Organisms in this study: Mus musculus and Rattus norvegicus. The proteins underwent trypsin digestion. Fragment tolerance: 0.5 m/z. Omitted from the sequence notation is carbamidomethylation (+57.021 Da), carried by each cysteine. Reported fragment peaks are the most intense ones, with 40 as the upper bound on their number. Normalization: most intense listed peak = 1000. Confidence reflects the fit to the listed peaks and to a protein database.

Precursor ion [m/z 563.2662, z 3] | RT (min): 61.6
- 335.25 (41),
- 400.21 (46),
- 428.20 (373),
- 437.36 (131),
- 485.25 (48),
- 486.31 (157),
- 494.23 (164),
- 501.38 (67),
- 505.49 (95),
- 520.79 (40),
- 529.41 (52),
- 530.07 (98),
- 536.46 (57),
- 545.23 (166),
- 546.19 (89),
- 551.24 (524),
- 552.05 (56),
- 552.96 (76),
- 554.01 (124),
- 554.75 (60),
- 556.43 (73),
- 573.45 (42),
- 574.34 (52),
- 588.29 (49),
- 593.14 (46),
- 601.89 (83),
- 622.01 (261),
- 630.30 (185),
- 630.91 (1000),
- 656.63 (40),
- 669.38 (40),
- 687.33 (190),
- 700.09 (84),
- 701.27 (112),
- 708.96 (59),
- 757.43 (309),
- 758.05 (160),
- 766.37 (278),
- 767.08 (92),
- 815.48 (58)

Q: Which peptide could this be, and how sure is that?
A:
1) GVDGVCLNWGGSPQGGK: high, 99%

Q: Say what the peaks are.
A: 630.91: y12^2; 551.24: y11^2; 428.20: b5; 757.43: y15-18^2; 766.37: y15^2; 622.01: y12-18^2; 687.33: y8; 630.30: y7; 494.23: y10^2; 486.31: y5; 437.36: y9^2; 701.27: b7; 530.07: b10^2; 601.89: b12^2; 501.38: b9^2; 708.96: y14^2; 815.48: b8; 588.29: b6; 485.25: y10-18^2; 520.79: b10-18^2

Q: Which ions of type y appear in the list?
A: y5, y7, y8, y9, y10, y11, y12, y14 and y15.